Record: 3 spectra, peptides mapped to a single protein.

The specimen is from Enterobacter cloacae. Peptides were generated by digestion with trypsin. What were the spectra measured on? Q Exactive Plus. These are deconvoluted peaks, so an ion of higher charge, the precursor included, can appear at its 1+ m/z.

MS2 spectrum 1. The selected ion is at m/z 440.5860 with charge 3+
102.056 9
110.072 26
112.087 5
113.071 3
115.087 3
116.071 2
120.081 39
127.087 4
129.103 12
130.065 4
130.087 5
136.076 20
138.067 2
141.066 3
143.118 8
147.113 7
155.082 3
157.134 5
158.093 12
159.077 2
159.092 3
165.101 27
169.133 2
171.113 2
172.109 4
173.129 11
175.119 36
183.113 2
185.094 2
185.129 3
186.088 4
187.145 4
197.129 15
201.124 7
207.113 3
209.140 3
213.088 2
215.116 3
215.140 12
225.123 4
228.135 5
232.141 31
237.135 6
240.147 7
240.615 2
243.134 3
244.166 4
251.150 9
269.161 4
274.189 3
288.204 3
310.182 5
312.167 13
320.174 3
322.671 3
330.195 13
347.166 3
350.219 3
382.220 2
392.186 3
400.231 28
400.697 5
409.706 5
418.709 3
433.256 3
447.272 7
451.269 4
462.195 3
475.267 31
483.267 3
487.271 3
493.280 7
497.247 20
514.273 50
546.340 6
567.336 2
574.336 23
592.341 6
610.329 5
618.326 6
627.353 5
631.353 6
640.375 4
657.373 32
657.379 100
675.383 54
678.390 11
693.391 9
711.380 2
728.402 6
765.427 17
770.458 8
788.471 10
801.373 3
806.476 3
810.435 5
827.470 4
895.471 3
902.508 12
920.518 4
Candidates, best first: {"ELLHVTLNAPGR": "very high, 99%"}
Ions assigned:
a(1) 102.056
H immonium 110.072
R-17 immonium 112.087
PG-28 internal 127.087
PG internal 155.082
y(1)-17 158.093
y(3)^2 165.101
VT-28 internal 173.129
y(1) 175.119
VT-18 internal 183.113
NA internal 186.088
VT internal 201.124
HV-28 internal 209.140
y(2)-17 215.116
a(2) 215.140
b(2)-18 225.123
LN internal 228.135
y(2) 232.141
HV internal 237.135
b(2) 243.134
LH internal 251.150
y(3)-17 312.167
LHV internal 350.219
y(4)-18 382.220
y(4) 400.231
LHVT internal 451.269
b(4)-18 475.267
b(9)-18^2 487.271
b(4) 493.280
y(5)-17 497.247
y(5) 514.273
b(5)-18 574.336
b(5) 592.341
y(6)-17 610.329
y(6) 627.353
b(6)-18 675.383
b(6) 693.391
y(7)-17 711.380
y(7) 728.402
b(7)-18 788.471
b(7) 806.476
y(8)-17 810.435
y(8) 827.470
b(8)-18 902.508
b(8) 920.518

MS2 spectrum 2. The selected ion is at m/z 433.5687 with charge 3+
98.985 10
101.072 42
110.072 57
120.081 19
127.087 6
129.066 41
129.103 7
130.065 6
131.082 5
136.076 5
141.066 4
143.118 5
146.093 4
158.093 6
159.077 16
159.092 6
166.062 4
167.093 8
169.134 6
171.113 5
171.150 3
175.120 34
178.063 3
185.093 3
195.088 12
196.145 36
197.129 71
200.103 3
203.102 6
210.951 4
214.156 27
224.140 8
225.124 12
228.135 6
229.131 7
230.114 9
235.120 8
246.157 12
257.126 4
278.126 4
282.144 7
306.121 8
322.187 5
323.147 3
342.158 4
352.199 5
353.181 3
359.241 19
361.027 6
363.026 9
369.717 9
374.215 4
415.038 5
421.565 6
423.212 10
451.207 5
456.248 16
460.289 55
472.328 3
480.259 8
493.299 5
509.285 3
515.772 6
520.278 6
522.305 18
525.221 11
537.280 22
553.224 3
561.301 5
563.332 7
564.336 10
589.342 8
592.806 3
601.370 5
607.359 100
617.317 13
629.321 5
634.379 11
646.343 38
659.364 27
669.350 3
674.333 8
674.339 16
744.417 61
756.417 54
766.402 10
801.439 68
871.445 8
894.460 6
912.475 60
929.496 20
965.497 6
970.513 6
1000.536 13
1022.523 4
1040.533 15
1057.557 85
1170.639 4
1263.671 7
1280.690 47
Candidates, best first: {"QIGAQGHFTLAR": "very high, 99%"}
Ions assigned:
a(1) 101.072
H immonium 110.072
F immonium 120.081
GA internal 129.066
IG-28 internal 143.118
y(1)-17 158.093
GH-28 internal 167.093
IG internal 171.113
y(1) 175.120
GH internal 195.088
AQ internal 200.103
a(2) 214.156
b(2)-18 224.140
b(2)-17 225.124
y(2)-17 229.131
y(2) 246.157
GAQ internal 257.126
b(3)-17 282.144
QGH internal 323.147
GHF internal 342.158
b(4)-18 352.199
b(4)-17 353.181
y(3) 359.241
y(8)-18^2 456.248
y(4) 460.289
b(5)-18 480.259
y(10)-18^2 520.278
b(6)-18 537.280
y(5)-18 589.342
y(5) 607.359
b(7)-18 674.339
y(6) 744.417
y(7) 801.439
y(8)-17 912.475
y(8) 929.496
y(9) 1000.536
y(10)-17 1040.533
y(10) 1057.557
y(11) 1170.639

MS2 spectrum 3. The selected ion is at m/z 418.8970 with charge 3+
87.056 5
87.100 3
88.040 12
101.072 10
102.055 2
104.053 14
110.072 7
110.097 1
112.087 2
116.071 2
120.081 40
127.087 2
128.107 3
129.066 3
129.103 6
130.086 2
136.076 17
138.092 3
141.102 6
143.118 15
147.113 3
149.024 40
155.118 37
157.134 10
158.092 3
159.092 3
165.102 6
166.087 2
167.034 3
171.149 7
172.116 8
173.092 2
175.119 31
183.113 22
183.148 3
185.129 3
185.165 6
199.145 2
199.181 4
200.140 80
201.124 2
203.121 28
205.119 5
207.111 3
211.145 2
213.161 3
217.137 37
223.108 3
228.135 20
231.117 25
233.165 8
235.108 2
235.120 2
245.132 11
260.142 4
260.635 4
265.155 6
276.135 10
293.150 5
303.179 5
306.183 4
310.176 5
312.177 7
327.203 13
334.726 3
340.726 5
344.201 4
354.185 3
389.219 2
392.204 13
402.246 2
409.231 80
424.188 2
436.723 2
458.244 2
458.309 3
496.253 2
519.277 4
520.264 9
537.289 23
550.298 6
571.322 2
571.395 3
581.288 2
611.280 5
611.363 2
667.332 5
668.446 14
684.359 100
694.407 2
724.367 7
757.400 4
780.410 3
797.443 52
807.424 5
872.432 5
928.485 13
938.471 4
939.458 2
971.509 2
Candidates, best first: {"NLVMIFQPHR": "very high, 99%"}
Ions assigned:
a(1) 87.056
Q immonium 101.072
M immonium 104.053
H immonium 110.072
R-17 immonium 112.087
F immonium 120.081
y(1)-17 158.092
y(1) 175.119
LV-28 internal 185.165
a(2) 200.140
VM-28 internal 203.121
y(3)^2 205.119
LV internal 213.161
MI-28 internal 217.137
b(2) 228.135
VM internal 231.117
PH internal 235.120
MI internal 245.132
y(4)-17^2 260.635
FQ internal 276.135
b(3)-17 310.176
y(2) 312.177
b(3) 327.203
LVM internal 344.201
IFQ internal 389.219
y(3)-17 392.204
y(3) 409.231
b(4) 458.244
y(4)-18 519.277
y(4)-17 520.264
y(4) 537.289
b(5) 571.322
y(5)-17 667.332
y(5) 684.359
y(6)-17 780.410
y(6) 797.443
y(7) 928.485

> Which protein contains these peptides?
UDP-N-acetylmuramate--L-alanine ligase (murC, A0A7H8U970).

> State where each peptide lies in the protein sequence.
QIGAQGHFTLAR (265-276), ELLHVTLNAPGR (280-291), NLVMIFQPHR (374-383).

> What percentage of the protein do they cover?
7% of the protein: 34 of 491 residues.